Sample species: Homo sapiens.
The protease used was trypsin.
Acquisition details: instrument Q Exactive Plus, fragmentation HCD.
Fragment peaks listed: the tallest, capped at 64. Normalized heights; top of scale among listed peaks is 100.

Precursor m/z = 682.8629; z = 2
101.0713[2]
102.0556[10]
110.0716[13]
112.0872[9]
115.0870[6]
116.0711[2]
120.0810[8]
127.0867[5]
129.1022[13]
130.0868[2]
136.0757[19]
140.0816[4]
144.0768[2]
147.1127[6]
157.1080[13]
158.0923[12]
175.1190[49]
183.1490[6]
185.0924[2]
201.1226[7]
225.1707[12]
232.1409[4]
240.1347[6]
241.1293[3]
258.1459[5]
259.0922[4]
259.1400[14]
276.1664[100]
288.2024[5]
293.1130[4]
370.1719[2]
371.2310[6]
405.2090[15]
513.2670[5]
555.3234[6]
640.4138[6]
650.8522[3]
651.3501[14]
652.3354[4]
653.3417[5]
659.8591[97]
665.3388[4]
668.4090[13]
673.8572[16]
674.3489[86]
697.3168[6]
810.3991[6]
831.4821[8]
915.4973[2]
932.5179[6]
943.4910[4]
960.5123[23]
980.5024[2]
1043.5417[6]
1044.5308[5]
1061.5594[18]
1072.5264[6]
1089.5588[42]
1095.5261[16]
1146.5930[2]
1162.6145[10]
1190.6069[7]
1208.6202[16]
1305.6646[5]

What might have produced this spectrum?
RIS[Formyl]GLIYEETR
Conf.: strong

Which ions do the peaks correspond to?
276.17 is y_2, 674.35 is precursor-NH3²⁺, 175.12 is y_1, 1089.56 is b_9, 960.51 is b_8, 136.08 is imm Y, 1061.56 is a_9, 1208.62 is y_10, 673.86 is precursor-H2O²⁺, 1095.53 is y_9, 405.21 is y_3, 259.14 is y_2-NH3, 668.41 is b_6, 157.11 is y_1-H2O, 158.09 is y_1-NH3, 102.06 is imm E, 1162.61 is a_10, 112.09 is imm R-NH3, 831.48 is b_7, 1190.61 is b_10, 697.32 is y_5, 932.52 is a_8, 810.40 is y_6, 640.41 is a_6, 555.32 is b_5, 1072.53 is b_9-NH3, 293.11 is YE internal, 943.49 is b_8-NH3, 259.09 is EE internal, 980.50 is y_8

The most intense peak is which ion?
The identity of the m/z 276.1664 peak is y_2: the last 2 residues (TR), charge 1+.

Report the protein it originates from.
Histone H4 (H4C1, P62805), residues 46 to 56.

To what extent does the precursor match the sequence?
Using the theoretical m/z of 682.8621, one obtains an error of +1.2 ppm.